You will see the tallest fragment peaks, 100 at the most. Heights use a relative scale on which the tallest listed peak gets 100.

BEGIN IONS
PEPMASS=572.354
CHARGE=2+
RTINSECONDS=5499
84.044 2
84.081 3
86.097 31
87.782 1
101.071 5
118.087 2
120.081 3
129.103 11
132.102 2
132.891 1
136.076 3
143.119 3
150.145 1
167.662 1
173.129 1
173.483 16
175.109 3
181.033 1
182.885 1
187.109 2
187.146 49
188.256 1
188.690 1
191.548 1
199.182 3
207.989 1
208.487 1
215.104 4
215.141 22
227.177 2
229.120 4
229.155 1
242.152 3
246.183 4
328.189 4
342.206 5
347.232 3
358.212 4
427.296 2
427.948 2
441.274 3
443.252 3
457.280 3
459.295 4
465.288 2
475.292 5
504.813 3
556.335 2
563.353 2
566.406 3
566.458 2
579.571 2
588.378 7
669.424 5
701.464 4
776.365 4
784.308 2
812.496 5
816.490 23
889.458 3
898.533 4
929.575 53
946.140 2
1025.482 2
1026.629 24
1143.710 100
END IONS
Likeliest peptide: TLLDLIQTKV (0.99)
Mods: none
Molecular formula: C52H94N12O16
Cleavages seen: 8 of 9
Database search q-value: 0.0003
Peak annotations:
118.087,y1
246.183,y2
347.232,y3
475.292,y4
588.378,y5
701.464,y6
816.490,y7
929.575,y8
465.288,y8++
215.141,b2
443.252,b4
556.335,b5
669.424,b6
898.533,b8
1026.629,b9
229.155,y2-NH3
457.280,y4-H2O
504.813,b9-H2O++
187.146,a2
563.353,precursor-H2O++
1143.710,precursor
199.182,int LL-CO
227.177,int LL
229.120,int LD
242.152,int IQ
342.206,int LLD
358.212,int QTK
84.044,Imm-Q-NH3
84.081,Imm-K-NH3
86.097,Imm-L/I
101.071,Imm-Q

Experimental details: The sample derives from Homo sapiens. No protease was used to prepare these peptides. The spectra were recorded on Orbitrap Fusion.